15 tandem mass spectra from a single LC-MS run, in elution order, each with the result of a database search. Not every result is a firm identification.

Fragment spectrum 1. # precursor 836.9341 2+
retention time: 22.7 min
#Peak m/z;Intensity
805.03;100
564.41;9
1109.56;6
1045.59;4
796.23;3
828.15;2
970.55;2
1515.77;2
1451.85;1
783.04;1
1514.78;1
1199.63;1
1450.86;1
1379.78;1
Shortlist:
#1 [TMT6plex]-PM[Oxidation]TQYQDTSK[TMT6plex] | good, 85%
Modifications: a TMT 6/10/11-plex tag on the N-terminus, oxidation on M2 and a TMT 6/10/11-plex tag on K10 | Explained intensity: 11% | Neutral mass: 1671.854 Da | Stretches of unproven order: P1-D7, T8-K10
Ions assigned: 564.41 is y3, 1109.56 is b7

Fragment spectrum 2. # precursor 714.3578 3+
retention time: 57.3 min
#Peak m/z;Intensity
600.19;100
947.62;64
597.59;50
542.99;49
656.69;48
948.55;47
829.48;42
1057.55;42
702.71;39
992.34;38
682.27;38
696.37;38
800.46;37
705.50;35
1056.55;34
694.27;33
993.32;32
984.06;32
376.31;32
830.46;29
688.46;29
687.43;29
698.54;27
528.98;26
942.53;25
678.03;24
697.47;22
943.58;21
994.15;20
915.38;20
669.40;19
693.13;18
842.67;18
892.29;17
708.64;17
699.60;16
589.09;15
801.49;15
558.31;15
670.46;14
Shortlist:
#1 [TMT6plex]-QAEELFHNLC[Carbamidomethyl]TQQHR with an M+1 precursor | good, 95%
Modifications: a TMT 6/10/11-plex tag on the N-terminus and carbamidomethylation on C10 | Explained intensity: 50% | Neutral mass: 2140.052 Da (M+1 peak) | Stretches of unproven order: A2-E3, T11-Q13, H14-R15
Ions assigned: 528.98 is y8^2, 542.99 is b7^2, 558.31 is b3, 597.59 is y9^2, 600.19 is b8^2, 656.69 is b9^2, 669.40 is y5, 687.43 is b4, 800.46 is b5, 801.49 is b5 iso1, 829.48 is y6, 892.29 is y14^2, 915.38 is b13^2, 942.53 is y7, 947.62 is b6, 948.55 is b6 iso1, 1056.55 is y8

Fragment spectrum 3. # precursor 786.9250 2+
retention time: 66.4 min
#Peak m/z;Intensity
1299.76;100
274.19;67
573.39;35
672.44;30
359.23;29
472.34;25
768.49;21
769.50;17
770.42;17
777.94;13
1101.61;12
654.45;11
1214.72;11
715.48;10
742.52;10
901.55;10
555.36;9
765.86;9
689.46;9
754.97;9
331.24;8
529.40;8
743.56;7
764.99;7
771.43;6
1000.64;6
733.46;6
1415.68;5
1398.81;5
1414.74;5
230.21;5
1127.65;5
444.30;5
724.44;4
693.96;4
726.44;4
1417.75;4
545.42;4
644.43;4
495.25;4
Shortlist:
#1 [TMT6plex]-ELTVDPTAAGDVR | firm, 99%
Modifications: a TMT 6/10/11-plex tag on the N-terminus | Explained intensity: 75% | Neutral mass: 1571.835 Da | Stretches of unproven order: D5-P6, T7-A9, G10-D11
Ions assigned: 274.19 is y2, 331.24 is a1, 359.23 is b1, 444.30 is a2, 472.34 is b2, 545.42 is a3, 555.36 is b3-H2O, 573.39 is b3, 644.43 is a4, 654.45 is b4-H2O, 672.44 is b4, 689.46 is y7, 768.49 is y8-H2O, 777.94 is precursor-H2O^2, 901.55 is y9, 1000.64 is y10, 1101.61 is y11, 1127.65 is b9, 1214.72 is y12, 1299.76 is b11, 1398.81 is b12

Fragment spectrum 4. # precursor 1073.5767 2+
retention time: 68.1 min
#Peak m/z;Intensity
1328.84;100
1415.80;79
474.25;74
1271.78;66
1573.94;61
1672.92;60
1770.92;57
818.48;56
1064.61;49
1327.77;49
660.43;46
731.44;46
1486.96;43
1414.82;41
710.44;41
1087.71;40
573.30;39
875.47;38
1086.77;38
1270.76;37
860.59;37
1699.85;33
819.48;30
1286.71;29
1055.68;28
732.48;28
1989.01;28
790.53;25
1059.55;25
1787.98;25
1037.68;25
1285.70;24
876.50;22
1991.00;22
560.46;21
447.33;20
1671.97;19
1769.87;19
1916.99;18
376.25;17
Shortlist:
#1 [TMT6plex]-EDVSASGPSPEATQLAK[TMT6plex] with an M+1 precursor | firm, 99%
Modifications: a TMT 6/10/11-plex tag on the N-terminus and a TMT 6/10/11-plex tag on K17 | Explained intensity: 48% | Neutral mass: 2145.139 Da (M+1 peak) | Stretches of unproven order: E1-D2, P8-S9, P10-E11, A12-Q14
Ions assigned: 376.25 is y1, 447.33 is y2, 474.25 is b2, 560.46 is y3, 573.30 is b3, 660.43 is b4, 731.44 is b5, 732.48 is b5 iso1, 790.53 is a6, 818.48 is b6, 819.48 is b6 iso1, 860.59 is y6, 875.47 is b7, 876.50 is b7 iso1, 1059.55 is b9, 1086.77 is y8, 1270.76 is y10, 1285.70 is b11, 1327.77 is y11, 1414.82 is y12, 1671.97 is y15, 1769.87 is b16

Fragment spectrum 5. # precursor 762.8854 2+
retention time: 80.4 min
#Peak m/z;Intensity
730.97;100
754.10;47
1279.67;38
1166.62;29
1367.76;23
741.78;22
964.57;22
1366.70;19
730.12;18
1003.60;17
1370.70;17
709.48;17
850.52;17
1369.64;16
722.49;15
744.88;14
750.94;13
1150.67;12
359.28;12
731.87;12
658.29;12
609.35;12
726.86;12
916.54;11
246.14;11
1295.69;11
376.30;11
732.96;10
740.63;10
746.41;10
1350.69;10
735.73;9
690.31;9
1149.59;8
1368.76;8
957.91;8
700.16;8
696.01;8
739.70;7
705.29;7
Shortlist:
#1 [TMT6plex]-Q[Deamidated]YSLQNWEAR | firm, 99%
Modifications: a TMT 6/10/11-plex tag on the N-terminus and deamidation on Q1 | Explained intensity: 42% | Neutral mass: 1523.756 Da | Stretches of unproven order: none
Ions assigned: 246.14 is y2, 359.28 is b1, 609.35 is b3, 658.29 is y5-NH3, 705.29 is b4-NH3, 722.49 is b4, 754.10 is precursor-H2O^2, 850.52 is b5, 916.54 is y7, 964.57 is b6, 1003.60 is y8, 1149.59 is y9-NH3, 1150.67 is b7, 1166.62 is y9, 1279.67 is b8, 1350.69 is b9

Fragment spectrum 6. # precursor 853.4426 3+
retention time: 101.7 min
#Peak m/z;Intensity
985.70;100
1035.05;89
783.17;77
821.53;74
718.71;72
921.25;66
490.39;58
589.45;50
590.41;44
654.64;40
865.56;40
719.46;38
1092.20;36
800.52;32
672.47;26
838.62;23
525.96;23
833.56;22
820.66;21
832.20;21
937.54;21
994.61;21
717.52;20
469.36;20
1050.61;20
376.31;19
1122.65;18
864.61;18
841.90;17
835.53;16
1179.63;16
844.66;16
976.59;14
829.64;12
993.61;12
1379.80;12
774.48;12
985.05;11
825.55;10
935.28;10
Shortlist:
#1 [TMT6plex]-AELEQHLEQEQ[Deamidated]EFQVNK[TMT6plex] | fair, 65%
#2 [TMT6plex]-AELEQHLEQEQEFQ[Deamidated]VNK[TMT6plex] | speculative, 15%
#3 [TMT6plex]-AELEQHLEQ[Deamidated]EQEFQVNK[TMT6plex] | speculative, 10%
Same sequence; the site is what is uncertain.
Neutral mass: 2557.306 Da
Ions assigned (best match): 376.31 is y1, 469.36 is b6^2, 490.39 is y2, 525.96 is b7^2, 589.45 is y3, 654.64 is b9^2, 672.47 is b4, 717.52 is y4, 718.71 is b10^2, 774.48 is b11-H2O^2, 783.17 is b11^2, 800.52 is b5, 864.61 is y5, 921.25 is b13^2, 935.28 is y13-H2O^2, 937.54 is b6, 976.59 is y6-NH3 or b14-H2O^2, 985.70 is b14^2, 993.61 is y6, 1035.05 is b15^2, 1050.61 is b7, 1092.20 is b16^2, 1122.65 is y7, 1179.63 is b8, 1379.80 is y9

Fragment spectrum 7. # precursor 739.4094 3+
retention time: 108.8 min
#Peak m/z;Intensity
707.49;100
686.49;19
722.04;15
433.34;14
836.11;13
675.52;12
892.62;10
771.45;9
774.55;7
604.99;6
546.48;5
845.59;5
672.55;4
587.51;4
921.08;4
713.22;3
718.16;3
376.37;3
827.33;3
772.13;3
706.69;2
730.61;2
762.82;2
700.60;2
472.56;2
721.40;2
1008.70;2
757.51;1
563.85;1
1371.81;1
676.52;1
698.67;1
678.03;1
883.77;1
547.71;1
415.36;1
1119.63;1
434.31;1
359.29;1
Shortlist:
#1 [TMT6plex]-K[TMT6plex]LENC[Trioxidation]NYAVELGK[TMT6plex] | fair, 80%
#2 [TMT6plex]-K[TMT6plex]IENC[Trioxidation]NYAVELGK[TMT6plex] | speculative, 10%
Mass alone cannot separate the I and L versions.
Neutral mass: 2215.206 Da
Ions assigned (best match): 376.37 is y1, 433.34 is y2, 434.31 is y2 iso1, 546.48 is y3, 587.51 is b1, 604.99 is b6^2, 672.55 is a2, 675.52 is y4, 676.52 is y4 iso1, 686.49 is b7^2, 700.60 is b2, 722.04 is b8^2, 771.45 is b9^2, 774.55 is y5, 836.11 is b10^2, 845.59 is y6, 892.62 is b11^2, 921.08 is b12^2, 1008.70 is y7, 1371.81 is b7

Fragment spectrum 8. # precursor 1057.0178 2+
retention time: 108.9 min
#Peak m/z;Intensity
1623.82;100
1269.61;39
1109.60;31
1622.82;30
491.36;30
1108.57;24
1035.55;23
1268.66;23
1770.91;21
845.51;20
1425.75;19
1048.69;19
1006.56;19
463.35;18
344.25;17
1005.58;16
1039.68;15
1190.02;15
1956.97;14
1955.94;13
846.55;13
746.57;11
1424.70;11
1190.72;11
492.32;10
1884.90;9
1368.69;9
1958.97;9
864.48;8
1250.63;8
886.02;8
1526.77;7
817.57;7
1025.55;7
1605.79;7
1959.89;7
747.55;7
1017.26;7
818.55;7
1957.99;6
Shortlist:
#1 [TMT6plex]-NFPTGVC[Carbamidomethyl]PFSGATTGTGGR | good, 90%
Modifications: a TMT 6/10/11-plex tag on the N-terminus and carbamidomethylation on C7 | Explained intensity: 39% | Neutral mass: 2112.021 Da | Stretches of unproven order: P3-T4, P8-F9, S10-R19
Ions assigned: 344.25 is b1, 463.35 is a2, 491.36 is b2, 492.32 is b2 iso1, 746.57 is b5, 747.55 is b5 iso1, 817.57 is a6, 845.51 is b6, 846.55 is b6 iso1, 864.48 is y10, 1005.58 is b7, 1108.57 is y12, 1250.63 is y13-H2O, 1268.66 is y13, 1424.70 is y15, 1605.79 is y17-NH3, 1622.82 is y17

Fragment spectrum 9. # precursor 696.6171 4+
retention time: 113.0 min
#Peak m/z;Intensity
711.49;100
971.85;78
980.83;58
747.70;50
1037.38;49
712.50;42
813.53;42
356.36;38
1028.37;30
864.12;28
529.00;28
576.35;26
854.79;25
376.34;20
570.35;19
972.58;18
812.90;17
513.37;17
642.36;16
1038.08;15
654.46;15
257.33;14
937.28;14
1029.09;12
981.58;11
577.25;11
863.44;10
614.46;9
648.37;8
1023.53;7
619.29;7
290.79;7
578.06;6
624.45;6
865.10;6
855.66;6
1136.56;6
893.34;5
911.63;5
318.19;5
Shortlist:
#1 [TMT6plex]-GR[Methyl]GQGNWGPPGGEMTFSIPTHK[TMT6plex] | good, 85%
Modifications: a TMT 6/10/11-plex tag on the N-terminus, methylation on R2 and a TMT 6/10/11-plex tag on K22 | Explained intensity: 63% | Neutral mass: 2782.439 Da | Stretches of unproven order: G1-Q4, G5-N6, P9-G11, G12-E13
Ions assigned: 257.33 is y2^2, 356.36 is y4^2, 376.34 is y1, 513.37 is y2, 529.00 is b8^2, 614.46 is y3, 624.45 is b4-H2O, 642.36 is b4, 654.46 is b11^2, 711.49 is y4, 712.50 is y4 iso1, 747.70 is b13^2, 812.90 is b14^2, 813.53 is b6, 863.44 is b15^2, 893.34 is y15^2, 911.63 is y6, 937.28 is b16^2, 980.83 is b17^2, 1037.38 is b18^2

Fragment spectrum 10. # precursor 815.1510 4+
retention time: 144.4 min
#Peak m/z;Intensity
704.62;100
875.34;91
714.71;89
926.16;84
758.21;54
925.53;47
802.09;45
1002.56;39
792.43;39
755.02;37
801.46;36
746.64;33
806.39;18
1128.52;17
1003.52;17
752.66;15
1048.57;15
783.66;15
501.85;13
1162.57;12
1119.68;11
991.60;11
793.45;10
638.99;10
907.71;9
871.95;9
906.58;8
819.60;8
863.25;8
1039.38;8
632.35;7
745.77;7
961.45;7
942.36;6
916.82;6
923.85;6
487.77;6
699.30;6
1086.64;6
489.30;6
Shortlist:
#1 [TMT6plex]-NQC[Carbamidomethyl]C[Carbamidomethyl]PIC[Carbamidomethyl]NMTFSSPVVAQSHYLGK[TMT6plex] with an M+1 precursor | good, 85%
Modifications: a TMT 6/10/11-plex tag on the N-terminus, carbamidomethylation on C3, carbamidomethylation on C4, carbamidomethylation on C7 and a TMT 6/10/11-plex tag on K24 | Explained intensity: 53% | Neutral mass: 3256.575 Da (M+1 peak) | Stretches of unproven order: N1-C3, P5-I6, P14-K24
Ions assigned: 501.85 is b6^2, 632.35 is b3, 638.99 is b8^2, 699.30 is y17^3, 714.71 is y11^2, 752.66 is y18^3, 758.21 is y12^2, 792.43 is b4, 793.45 is b4 iso1, 801.46 is y13^2, 871.95 is b12^2, 875.34 is y14^2, 906.58 is b13-H2O^2, 925.53 is y15^2, 1002.56 is b6, 1003.52 is b6 iso1, 1128.52 is y18^2, 1162.57 is b7 or b18^2

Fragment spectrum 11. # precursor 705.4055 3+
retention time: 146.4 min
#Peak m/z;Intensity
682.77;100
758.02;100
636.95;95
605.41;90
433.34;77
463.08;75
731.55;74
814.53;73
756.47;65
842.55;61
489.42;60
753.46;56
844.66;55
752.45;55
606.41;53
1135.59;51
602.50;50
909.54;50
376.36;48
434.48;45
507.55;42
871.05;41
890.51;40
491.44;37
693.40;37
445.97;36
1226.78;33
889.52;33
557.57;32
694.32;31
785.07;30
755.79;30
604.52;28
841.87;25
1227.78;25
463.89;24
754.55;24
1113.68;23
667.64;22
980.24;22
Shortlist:
#1 [TMT6plex]-VAAIEATGAVIHFGN[Deamidated]GK[TMT6plex] | tentative, 40%
Neutral mass: 2113.195 Da
Ions assigned: 376.36 is y1, 433.34 is y2, 507.55 is b9^2, 604.52 is b11-H2O^2, 605.41 is y4, 752.45 is y5, 755.79 is b13^2, 841.87 is b15^2, 889.52 is y6

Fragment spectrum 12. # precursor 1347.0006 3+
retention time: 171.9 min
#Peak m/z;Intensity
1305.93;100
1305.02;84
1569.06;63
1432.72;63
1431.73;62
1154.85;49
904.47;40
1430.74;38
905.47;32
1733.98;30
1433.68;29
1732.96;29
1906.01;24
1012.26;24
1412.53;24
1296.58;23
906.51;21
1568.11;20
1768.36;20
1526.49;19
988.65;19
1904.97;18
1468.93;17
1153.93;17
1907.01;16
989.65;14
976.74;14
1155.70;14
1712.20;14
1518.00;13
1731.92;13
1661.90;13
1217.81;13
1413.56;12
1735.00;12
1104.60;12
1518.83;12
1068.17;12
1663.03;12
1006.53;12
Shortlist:
#1 [TMT6plex]-C[Carbamidomethyl]DINGDTPNVDPLTHAALGDASEVEIDELQN[Deamidated]QK[TMT6plex] with an M+1 precursor | tentative, 45%
#2 [TMT6plex]-C[Carbamidomethyl]DINGDTPNVDPLTHAALGDASEVEIDELQ[Deamidated]NQK[TMT6plex] with an M+1 precursor | speculative, 15%
#3 [TMT6plex]-C[Carbamidomethyl]DINGDTPNVDPLTHAALGDASEVEIDELQNQ[Deamidated]K[TMT6plex] with an M+1 precursor | speculative, 15%
Neutral mass: 4037.980 Da (M+1 peak)
Ions assigned (best match): 904.47 is b6, 1012.26 is y26^3, 1104.60 is y7, 1153.93 is b20^2, 1217.81 is y8, 1305.02 is y22^2, 1430.74 is b11, 1468.93 is y25^2, 1568.11 is y27^2, 1661.90 is y12, 1663.03 is y12 iso1, 1732.96 is y13, 1733.98 is y13 iso1, 1904.97 is y15, 1906.01 is y15 iso1

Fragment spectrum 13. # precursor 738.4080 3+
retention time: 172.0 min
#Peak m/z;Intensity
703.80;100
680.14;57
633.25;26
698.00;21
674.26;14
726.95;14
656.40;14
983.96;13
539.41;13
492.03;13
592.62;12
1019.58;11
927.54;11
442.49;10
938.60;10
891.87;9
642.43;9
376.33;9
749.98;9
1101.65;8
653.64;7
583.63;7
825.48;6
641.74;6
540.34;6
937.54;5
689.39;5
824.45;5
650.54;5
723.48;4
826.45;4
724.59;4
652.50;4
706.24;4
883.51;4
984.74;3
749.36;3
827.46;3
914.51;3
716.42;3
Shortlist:
#1 [TMT6plex]-AQAALQAVNSVQSGNLALAAS | tentative, 60%
Neutral mass: 2212.202 Da
Ions assigned: 442.49 is b7^2, 492.03 is b8^2, 592.62 is b10^2, 656.40 is a5, 716.42 is y8, 749.36 is b13^2, 883.51 is b7, 891.87 is b16^2, 914.51 is y10-NH3, 983.96 is b18^2

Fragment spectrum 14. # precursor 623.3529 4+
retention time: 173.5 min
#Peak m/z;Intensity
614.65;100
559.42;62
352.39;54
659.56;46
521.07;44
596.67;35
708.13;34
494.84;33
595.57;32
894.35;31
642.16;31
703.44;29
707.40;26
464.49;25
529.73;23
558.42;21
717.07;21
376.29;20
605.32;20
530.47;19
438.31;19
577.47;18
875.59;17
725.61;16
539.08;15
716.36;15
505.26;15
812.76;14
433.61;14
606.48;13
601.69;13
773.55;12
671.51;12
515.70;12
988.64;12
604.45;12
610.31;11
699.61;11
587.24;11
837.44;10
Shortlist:
#1 [TMT6plex]-ISQIQQLNQMPLYPTEK[TMT6plex] with an M+1 precursor | firm, 99%
Modifications: a TMT 6/10/11-plex tag on the N-terminus and a TMT 6/10/11-plex tag on K17 | Explained intensity: 35% | Neutral mass: 2489.382 Da (M+1 peak) | Stretches of unproven order: I1-Q3, Q5-L7, N8-Q9, P11-L12, P14-T15
Ions assigned: 352.39 is y4^2, 376.29 is y1, 505.26 is y2, 521.07 is b7^2, 539.08 is y7^2, 558.42 is b3, 604.45 is y8^2, 642.16 is b9^2, 671.51 is b4, 703.44 is y4, 707.40 is b10^2, 725.61 is y10^2, 812.76 is b12^2, 894.35 is b13^2

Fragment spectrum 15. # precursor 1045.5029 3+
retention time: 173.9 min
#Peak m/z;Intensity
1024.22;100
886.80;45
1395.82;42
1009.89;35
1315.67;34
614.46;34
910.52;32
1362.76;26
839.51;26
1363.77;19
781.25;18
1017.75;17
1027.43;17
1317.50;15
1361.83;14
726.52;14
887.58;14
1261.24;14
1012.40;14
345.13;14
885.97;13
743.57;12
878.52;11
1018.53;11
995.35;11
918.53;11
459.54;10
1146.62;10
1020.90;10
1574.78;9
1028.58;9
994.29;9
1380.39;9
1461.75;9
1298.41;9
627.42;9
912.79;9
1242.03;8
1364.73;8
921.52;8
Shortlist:
#1 [TMT6plex]-N[Deamidated]GVLPDC[Carbamidomethyl]LTDGSDVVSDLEHEEM[Oxidation]K[TMT6plex] | good, 95%
Modifications: a TMT 6/10/11-plex tag on the N-terminus, deamidation on N1, carbamidomethylation on C7, oxidation on M23 and a TMT 6/10/11-plex tag on K24 | Explained intensity: 52% | Neutral mass: 3133.487 Da | Stretches of unproven order: G2-V3, P5-D10, G11-D13, S16-E19, H20-E21, E22-M23
Ions assigned: 345.13 is b1, 614.46 is b4, 781.25 is y4 or y11^2, 886.80 is b15^2, 910.52 is y14^2, 918.53 is y5, 921.52 is b16-H2O^2, 1009.89 is y16-H2O^2 or y16-NH3^2, 1242.03 is b21^2, 1261.24 is y20^2, 1315.67 is b10, 1317.50 is y21^2, 1362.76 is y9, 1363.77 is y9 iso1, 1380.39 is b23^2, 1395.82 is y23^2, 1461.75 is y10, 1574.78 is b13

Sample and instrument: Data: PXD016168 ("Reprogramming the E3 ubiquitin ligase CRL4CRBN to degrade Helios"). Sampled organism(s): Homo sapiens. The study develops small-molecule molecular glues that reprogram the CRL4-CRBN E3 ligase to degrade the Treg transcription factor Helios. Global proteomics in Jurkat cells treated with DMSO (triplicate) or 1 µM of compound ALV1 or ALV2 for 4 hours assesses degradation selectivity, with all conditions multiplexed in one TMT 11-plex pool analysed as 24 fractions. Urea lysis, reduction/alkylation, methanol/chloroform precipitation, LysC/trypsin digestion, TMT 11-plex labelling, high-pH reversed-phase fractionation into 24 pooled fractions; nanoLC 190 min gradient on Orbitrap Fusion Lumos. Digestion was done with trypsin. Setup: Orbitrap Fusion Lumos, CID. MS2 resolution: low (0.5 m/z tolerance).